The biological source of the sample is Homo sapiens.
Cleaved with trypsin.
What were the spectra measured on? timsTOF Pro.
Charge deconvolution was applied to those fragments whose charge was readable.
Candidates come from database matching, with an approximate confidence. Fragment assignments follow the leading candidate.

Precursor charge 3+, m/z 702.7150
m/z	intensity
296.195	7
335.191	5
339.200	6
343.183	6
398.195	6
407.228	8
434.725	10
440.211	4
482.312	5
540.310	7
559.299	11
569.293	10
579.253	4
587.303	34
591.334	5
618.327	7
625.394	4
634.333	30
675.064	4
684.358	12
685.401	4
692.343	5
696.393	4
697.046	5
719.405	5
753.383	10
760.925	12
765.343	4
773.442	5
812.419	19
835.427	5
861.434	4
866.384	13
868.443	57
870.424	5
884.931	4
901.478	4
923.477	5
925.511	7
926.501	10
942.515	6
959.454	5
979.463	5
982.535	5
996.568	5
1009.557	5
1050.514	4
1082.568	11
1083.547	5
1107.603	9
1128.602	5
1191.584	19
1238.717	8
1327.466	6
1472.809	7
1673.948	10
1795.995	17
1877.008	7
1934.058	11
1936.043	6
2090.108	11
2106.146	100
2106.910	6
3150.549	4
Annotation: 634.333: y6, 868.443: y8, 434.725: y8 2+, 1082.568: y10, 591.334: y11 2+, 1877.008: y17, 587.303: b5, 684.358: b6, 812.419: b7, 925.511: b8, 1238.717: b11, 1472.809: b13, 1934.058: b17, 569.293: b5-H2O, 398.195: b7-NH3 2+, 1107.603: b10-H2O, 697.046: parent-NH3 3+, 2106.146: parent, 559.299: int(PHPNL)
Hits: {"KTDELPQLVTLPHPNLHGP": "99%"}
Molecular formula: C95H152N26O28
Precursor error: -1.8 ppm
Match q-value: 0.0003
Protein's organism: Homo sapiens
Specificity: one end was not made by the enzyme